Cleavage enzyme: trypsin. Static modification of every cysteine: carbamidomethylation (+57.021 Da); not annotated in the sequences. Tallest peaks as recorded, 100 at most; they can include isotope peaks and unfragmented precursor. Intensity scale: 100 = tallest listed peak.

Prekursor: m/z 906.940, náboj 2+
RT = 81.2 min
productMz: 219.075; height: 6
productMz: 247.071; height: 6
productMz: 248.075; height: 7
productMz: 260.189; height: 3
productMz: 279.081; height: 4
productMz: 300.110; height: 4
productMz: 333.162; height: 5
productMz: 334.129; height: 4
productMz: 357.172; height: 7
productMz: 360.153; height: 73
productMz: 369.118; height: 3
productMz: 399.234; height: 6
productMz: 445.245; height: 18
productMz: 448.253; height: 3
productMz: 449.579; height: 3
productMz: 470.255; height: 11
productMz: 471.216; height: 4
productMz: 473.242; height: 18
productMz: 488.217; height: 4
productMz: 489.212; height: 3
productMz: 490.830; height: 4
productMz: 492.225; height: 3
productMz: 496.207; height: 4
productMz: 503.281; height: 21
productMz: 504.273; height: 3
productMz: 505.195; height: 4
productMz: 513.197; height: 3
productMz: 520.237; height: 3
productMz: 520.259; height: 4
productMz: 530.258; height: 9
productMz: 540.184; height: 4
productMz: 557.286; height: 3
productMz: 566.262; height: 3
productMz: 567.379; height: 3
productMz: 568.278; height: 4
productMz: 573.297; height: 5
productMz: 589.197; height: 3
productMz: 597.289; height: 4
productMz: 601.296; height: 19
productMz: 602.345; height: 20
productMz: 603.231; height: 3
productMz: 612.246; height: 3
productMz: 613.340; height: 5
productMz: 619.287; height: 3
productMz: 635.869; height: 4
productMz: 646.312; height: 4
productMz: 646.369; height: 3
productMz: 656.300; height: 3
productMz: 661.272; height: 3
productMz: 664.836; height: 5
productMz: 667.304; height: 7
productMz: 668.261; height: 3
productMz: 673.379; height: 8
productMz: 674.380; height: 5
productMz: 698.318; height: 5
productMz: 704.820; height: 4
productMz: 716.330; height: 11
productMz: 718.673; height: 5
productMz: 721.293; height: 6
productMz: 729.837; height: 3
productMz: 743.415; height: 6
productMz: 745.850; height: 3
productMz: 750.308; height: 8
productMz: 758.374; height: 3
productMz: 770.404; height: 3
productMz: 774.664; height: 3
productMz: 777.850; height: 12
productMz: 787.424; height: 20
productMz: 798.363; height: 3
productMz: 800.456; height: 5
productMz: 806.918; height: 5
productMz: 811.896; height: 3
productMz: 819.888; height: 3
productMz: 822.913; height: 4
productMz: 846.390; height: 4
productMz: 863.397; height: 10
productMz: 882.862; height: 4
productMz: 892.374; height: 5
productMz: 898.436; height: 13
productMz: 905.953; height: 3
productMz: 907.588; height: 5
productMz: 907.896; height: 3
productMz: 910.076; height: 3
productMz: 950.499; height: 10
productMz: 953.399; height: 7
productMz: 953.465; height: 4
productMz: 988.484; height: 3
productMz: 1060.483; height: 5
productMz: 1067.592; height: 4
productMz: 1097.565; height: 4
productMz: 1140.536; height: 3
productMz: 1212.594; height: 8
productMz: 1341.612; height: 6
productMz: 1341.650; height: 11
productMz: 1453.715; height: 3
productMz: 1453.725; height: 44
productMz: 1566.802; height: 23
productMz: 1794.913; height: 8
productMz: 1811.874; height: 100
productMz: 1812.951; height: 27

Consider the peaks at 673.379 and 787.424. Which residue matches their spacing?
The spacing of 114.045 matches asparagine (N), whose residue mass is 114.043.

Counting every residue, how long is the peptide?
Number of residues: 16.

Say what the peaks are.
503.281 is y4, 602.345 is y5, 673.379 is y6, 787.424 is y7, 950.499 is y8, 1097.565 is y9, 1212.594 is y10, 1453.725 is y13, 1566.802 is y14, 247.071 is b2, 360.153 is b3, 473.242 is b4, 530.258 is b5, 601.296 is b6, 716.330 is b7, 863.397 is b8, 770.404 is y7-NH3, 698.318 is b7-H2O, 219.075 is a2, 445.245 is a4, 898.436 is p-NH3^2+, 357.172 is int DQI, 674.380 is y6 isotope

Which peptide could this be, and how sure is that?
MDILGAN(deam)FYNAVDQIK (99%)

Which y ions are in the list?
y4, y5, y6, y7, y8, y9, y10, y13 and y14.

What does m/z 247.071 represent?
It is b2 at m/z 247.071: the first 2 residues (MD), charge 1+.